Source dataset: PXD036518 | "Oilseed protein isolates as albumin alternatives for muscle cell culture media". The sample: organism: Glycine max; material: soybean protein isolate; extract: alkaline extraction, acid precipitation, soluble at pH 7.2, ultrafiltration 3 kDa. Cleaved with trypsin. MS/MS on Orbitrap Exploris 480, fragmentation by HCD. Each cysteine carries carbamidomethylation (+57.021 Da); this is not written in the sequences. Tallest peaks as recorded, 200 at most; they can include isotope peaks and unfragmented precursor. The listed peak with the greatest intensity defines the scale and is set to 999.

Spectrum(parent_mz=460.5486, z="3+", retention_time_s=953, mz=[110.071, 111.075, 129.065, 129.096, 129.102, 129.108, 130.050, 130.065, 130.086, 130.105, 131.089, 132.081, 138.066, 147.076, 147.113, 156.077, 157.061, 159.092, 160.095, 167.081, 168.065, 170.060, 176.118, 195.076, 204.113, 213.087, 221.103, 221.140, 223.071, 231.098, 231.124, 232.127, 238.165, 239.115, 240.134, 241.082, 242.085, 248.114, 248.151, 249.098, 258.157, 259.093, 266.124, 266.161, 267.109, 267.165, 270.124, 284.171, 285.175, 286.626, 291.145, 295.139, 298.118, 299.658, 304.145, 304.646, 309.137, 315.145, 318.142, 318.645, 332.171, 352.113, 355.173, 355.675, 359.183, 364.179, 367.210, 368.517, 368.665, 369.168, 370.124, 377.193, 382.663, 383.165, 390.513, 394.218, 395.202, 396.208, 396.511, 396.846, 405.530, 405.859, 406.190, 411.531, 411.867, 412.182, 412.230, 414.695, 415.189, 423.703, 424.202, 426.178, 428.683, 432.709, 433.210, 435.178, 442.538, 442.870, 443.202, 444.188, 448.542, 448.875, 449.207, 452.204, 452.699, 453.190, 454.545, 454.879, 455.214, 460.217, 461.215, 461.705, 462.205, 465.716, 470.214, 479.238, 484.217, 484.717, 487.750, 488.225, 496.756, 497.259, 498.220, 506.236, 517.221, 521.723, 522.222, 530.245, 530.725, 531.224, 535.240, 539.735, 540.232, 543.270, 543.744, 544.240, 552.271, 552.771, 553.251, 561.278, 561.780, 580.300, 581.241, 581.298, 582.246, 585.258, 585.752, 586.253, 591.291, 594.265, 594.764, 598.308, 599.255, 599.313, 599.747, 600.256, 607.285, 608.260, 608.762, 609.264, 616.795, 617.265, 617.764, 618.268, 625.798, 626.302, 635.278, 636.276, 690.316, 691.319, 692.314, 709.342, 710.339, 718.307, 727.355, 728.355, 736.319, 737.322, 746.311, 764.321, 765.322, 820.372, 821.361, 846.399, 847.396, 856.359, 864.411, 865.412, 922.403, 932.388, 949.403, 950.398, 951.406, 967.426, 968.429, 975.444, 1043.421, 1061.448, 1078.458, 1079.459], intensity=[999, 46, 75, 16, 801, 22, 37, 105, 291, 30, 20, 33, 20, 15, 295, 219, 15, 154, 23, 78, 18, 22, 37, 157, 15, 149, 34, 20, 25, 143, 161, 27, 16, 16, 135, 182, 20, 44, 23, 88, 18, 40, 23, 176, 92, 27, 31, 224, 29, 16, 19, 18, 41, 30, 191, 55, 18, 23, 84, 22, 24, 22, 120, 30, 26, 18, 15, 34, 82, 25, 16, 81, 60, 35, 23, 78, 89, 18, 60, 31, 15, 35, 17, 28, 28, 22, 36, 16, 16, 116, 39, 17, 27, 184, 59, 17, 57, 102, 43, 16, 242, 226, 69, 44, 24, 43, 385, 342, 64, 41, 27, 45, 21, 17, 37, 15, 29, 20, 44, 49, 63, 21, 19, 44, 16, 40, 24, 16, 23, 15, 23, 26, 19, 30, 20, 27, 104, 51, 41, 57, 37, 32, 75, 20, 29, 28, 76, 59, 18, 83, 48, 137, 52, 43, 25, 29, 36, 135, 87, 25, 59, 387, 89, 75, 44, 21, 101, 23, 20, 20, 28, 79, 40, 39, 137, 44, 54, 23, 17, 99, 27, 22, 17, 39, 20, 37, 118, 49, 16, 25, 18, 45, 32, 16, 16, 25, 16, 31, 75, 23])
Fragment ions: {"147.113": "y1", "284.171": "y2", "412.230": "y3", "598.308": "y4", "299.658": "y4++", "727.355": "y5", "364.179": "y5++", "864.411": "y6", "432.709": "y6++", "496.756": "y7++", "561.278": "y8++", "625.798": "y9++", "259.093": "b2", "617.265": "b9++", "129.102": "y1-H2O", "130.086": "y1-NH3", "266.161": "y2-H2O", "394.218": "y3-H2O", "395.202": "y3-NH3", "580.300": "y4-H2O", "291.145": "y4-NH3++", "709.342": "y5-H2O", "355.173": "y5-H2O++", "846.399": "y6-H2O", "423.703": "y6-H2O++", "487.750": "y7-H2O++", "552.271": "y8-H2O++", "616.795": "y9-H2O++", "241.082": "b2-H2O", "370.124": "b3-H2O", "498.220": "b4-H2O", "635.278": "b5-H2O", "318.142": "b5-H2O++", "764.321": "b6-H2O", "382.663": "b6-H2O++", "950.398": "b7-H2O", "1078.458": "b8-H2O", "539.735": "b8-H2O++", "608.260": "b9-H2O++", "231.098": "a2", "454.545": "precursor-H2O+++", "690.316": "precursor++", "239.115": "internal HE-CO", "249.098": "internal HE-H2O", "266.124": "internal QH", "267.109": "internal HE", "315.145": "internal WQ", "426.178": "internal EWQ-H2O", "435.178": "internal HEW-H2O", "444.188": "internal EWQ", "452.204": "internal WQH", "453.190": "internal HEW", "110.071": "Imm-H", "159.092": "Imm-W", "111.075": "Imm-H isotope", "131.089": "y1-NH3 isotope", "160.095": "Imm-W isotope", "242.085": "b2-H2O isotope", "267.165": "y2-H2O isotope", "285.175": "y2 isotope", "318.645": "b5-H2O++ isotope", "355.675": "y5-H2O++ isotope", "383.165": "b6-H2O++ isotope", "396.208": "y3-NH3 isotope", "424.202": "y6-H2O++ isotope", "433.210": "y6++ isotope", "454.879": "precursor-H2O+++ isotope", "455.214": "precursor-H2O+++ 2nd isotope", "497.259": "y7++ isotope", "540.232": "b8-H2O++ isotope", "552.771": "y8-H2O++ isotope", "561.780": "y8++ isotope", "581.298": "y4-H2O isotope", "599.313": "y4 isotope", "608.762": "b9-H2O++ isotope", "609.264": "b9-H2O++ 2nd isotope", "617.764": "b9++ isotope", "618.268": "b9++ 2nd isotope", "626.302": "y9++ isotope", "636.276": "b5-H2O isotope", "710.339": "y5-H2O isotope", "728.355": "y5 isotope", "765.322": "b6-H2O isotope", "847.396": "y6-H2O isotope", "865.412": "y6 isotope", "951.406": "b7-H2O isotope", "1079.459": "b8-H2O isotope"}
Interpretation: EEEKHEWQHK
Certainty: near certain
PTMs: none
Formula: C60H86N18O20
Calculated mass: 1378.6266 Da
Precursor error: -1.9 ppm
Bond coverage: 9 of 9
Precursor neutral mass: 1378.624 Da